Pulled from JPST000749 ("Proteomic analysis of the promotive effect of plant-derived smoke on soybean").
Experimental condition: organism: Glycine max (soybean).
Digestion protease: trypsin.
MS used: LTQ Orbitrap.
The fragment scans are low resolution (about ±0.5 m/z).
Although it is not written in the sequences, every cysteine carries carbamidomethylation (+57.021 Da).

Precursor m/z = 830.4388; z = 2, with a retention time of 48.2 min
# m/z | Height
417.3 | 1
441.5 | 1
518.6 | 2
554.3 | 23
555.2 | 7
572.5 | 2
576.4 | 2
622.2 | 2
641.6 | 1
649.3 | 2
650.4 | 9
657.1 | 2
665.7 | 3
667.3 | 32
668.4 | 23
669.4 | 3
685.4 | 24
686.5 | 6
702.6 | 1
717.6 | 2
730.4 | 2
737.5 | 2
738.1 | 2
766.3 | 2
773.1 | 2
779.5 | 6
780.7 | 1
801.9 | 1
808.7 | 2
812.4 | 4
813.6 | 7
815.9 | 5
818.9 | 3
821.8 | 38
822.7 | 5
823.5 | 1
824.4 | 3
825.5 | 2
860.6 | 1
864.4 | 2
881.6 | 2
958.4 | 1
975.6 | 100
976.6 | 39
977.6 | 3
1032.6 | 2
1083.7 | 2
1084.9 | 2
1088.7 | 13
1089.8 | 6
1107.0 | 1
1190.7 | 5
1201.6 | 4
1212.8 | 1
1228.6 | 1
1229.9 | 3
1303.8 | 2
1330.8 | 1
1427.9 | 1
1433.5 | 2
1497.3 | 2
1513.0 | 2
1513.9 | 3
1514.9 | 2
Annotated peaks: {"779.5": "y7", "975.6": "y9 +PV", "1088.7": "y10 +L", "1201.6": "y11 +L", "685.4": "b7", "881.6": "b9 +PV", "554.3": "b6-H2O", "667.3": "b7-H2O", "821.8": "prec-H2O++", "686.5": "b7 isotope", "780.7": "y7 isotope", "976.6": "y9 isotope", "1089.8": "y10 isotope"}
Top candidate: EAGSNLLPVNFNGLSK (confident)
Mods: none | Calculated mass: 1658.8628 Da | Bonds covered: 4 of 15 | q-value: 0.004 | Precursor neutral mass: 1658.863 Da